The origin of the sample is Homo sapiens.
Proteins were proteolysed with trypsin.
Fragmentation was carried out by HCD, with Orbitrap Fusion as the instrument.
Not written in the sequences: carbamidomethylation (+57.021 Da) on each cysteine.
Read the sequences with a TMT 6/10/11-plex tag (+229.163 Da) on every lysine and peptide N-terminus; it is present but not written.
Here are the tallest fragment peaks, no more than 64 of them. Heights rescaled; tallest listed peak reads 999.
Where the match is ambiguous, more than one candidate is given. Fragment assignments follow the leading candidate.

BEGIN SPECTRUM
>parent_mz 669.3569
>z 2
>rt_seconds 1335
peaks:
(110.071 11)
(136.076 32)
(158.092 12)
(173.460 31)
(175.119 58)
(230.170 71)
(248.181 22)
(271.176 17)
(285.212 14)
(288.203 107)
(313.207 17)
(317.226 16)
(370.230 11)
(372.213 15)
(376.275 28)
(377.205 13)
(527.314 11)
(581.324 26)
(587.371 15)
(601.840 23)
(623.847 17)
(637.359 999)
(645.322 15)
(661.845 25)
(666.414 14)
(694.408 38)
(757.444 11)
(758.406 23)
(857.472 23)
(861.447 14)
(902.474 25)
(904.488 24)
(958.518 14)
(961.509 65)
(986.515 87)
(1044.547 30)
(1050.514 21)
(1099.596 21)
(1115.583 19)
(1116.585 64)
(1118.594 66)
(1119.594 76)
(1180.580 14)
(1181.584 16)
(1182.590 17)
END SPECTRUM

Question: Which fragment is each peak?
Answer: 175.12 = y1 +R; 288.20 = y2 +L; 904.49 = y7; 961.51 = y8 +G; 377.21 = b1 +M[Oxidation]; 645.32 = b4 +GPN; 758.41 = b5 +I; 1050.51 = b7 +YE; 158.09 = y1-NH3; 271.18 = y2-NH3; 370.23 = b2-CH4SO; 581.32 = b4-CH4SO; 694.41 = b5-CH4SO; 857.47 = b6-CH4SO; 986.52 = b7-CH4SO; 1099.60 = b8-CH4SO; 637.36 = precursor-CH4SO++; 136.08 = imm Y; 230.17 = whole tag

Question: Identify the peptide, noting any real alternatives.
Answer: M[Oxidation]GPNIYELR (prob. 99%)

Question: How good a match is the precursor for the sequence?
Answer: Error -1.5 ppm vs. calculated m/z 669.3579.

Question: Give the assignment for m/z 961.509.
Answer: Peak at m/z 961.509, assigned y8: the last 8 residues (GPNIYELR), charge 1+.

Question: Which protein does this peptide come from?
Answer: Protein NipSnap homolog 1 (NIPSNAP1, Q9BPW8), residues 180 to 188.